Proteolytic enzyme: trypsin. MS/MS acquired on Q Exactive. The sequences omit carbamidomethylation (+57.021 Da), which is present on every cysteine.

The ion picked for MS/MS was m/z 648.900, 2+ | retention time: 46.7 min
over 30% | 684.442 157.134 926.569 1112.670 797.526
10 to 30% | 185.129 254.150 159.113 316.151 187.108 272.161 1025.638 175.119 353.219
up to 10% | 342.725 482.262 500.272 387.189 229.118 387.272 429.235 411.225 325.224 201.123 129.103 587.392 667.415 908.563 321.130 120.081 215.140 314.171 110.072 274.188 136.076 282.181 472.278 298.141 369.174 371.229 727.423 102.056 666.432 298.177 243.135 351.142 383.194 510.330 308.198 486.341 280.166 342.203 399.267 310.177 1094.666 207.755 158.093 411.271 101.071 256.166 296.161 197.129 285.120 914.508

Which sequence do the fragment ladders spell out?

The precursor at m/z 648.900, charge 2+, has a neutral mass of 1295.785 Da.

Starting from water plus a proton (19.018), the y series reads from the C-terminus:
y1 175.119: +156.101 = R
y2 274.188: +99.069 = V
y3 387.272: +113.084 = L/I
y4 486.341: +99.069 = V
y5 587.392: +101.051 = T
y6 684.442: +97.050 = P
y7 797.526: +113.084 = L/I
y8 926.569: +129.043 = E
y9 1025.638: +99.069 = V
y10 1112.670: +87.032 = S
How far from the last y ion to MH+? 184.12 = perhaps A + L/I (order unknown)

b series from the N-terminal end, starting value H+ (1.007):
b2 185.129: +184.122 = perhaps A + L/I (order unknown)
b3 272.161: +87.032 = S
b4 371.229: +99.068 = V
b5 500.272: +129.043 = E

These singly charged ions give only part of the sequence: {184.122}SVELPTVLVR. L is written for L/I.

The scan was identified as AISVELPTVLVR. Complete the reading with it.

The gap of 184.122 is AI, calculated 184.121.
Whole peptide: calculated 1295.781 Da, measured 1295.785.

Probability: 0.99
Assignments:
y6: 684.442
a2: 157.134
y8: 926.569
y10: 1112.670
y7: 797.526
b2: 185.129
b3-H2O: 254.150
int SV-CO: 159.113
int SVE: 316.151
int SV: 187.108
b3: 272.161
y9: 1025.638
y1: 175.119
b4-H2O: 353.219
y6^2: 342.725
b5-H2O: 482.262
b5: 500.272
int VE: 229.118
y3: 387.272
int ISVE: 429.235
int IS: 201.123
y5: 587.392
y6-NH3: 667.415
y8-H2O: 908.563
int EL-CO: 215.140
y2: 274.188
a5: 472.278
int SVE-H2O: 298.141
b4: 371.229
immonium E: 102.056
y6-H2O: 666.432
int PTV: 298.177
int EL: 243.135
int PTVLV: 510.330
y4: 486.341
int PTV-H2O: 280.166
int VEL: 342.203
y7^2: 399.267
y10-H2O: 1094.666
y1-NH3: 158.093